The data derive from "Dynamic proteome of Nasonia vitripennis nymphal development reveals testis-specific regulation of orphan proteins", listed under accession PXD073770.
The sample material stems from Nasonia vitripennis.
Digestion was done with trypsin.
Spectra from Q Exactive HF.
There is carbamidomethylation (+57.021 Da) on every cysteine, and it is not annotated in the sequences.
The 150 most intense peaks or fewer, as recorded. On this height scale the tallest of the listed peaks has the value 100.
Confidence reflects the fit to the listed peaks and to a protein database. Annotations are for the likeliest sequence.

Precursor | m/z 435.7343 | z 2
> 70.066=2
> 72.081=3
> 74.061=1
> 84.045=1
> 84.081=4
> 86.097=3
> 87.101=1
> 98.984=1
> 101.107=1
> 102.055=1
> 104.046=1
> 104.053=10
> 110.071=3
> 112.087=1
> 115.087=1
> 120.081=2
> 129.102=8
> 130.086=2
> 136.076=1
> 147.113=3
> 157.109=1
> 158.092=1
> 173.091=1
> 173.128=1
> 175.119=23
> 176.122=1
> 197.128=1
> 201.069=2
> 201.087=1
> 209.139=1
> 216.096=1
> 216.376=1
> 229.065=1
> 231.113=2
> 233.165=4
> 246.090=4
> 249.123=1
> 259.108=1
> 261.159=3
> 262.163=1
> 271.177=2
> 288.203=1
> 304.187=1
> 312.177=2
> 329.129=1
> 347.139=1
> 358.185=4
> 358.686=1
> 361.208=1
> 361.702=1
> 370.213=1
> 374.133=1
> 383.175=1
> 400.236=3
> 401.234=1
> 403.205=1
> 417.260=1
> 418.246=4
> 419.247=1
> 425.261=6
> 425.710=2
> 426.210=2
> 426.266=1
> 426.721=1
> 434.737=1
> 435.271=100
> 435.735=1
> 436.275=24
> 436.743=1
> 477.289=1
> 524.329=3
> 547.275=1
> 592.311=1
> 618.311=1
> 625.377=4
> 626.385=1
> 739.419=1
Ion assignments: y1 (175.119) | y2 (312.177) | y3 (425.261) | y4 (524.329) | y5 (625.377) | y6 (739.419) | y6++ (370.213) | b2 (246.090) | b3 (347.139) | y1-H2O (157.109) | y1-NH3 (158.092) | y5-H2O++ (304.187) | y6-H2O++ (361.208) | y6-NH3++ (361.702) | b2-NH3 (229.065) | b3-H2O (329.129) | precursor++ (435.735) | NT internal (216.096) | imm V (72.081) | imm T (74.061) | imm L/I (86.097) | imm M (104.053) | imm H (110.071) | imm R-NH3 (112.087) | imm L/I iso1 (87.101) | y1 iso1 (176.122) | y3 iso1 (426.266) | y5 iso1 (626.385)
Sequence: MNTVIHR
ID confidence: firm, 99%
Also possible: nothing close
Elemental formula: C36H63N13O10S | Calculated monoisotopic mass: 869.4542 Da | Precursor error: -0.1 ppm | Intensity explained: 29% | Bond coverage: 6 of 6 | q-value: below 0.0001 | Protein: Presequence protease, mitochondrial (100120144, A0A7M7G4T9) | Order not fixed by the main ion series: none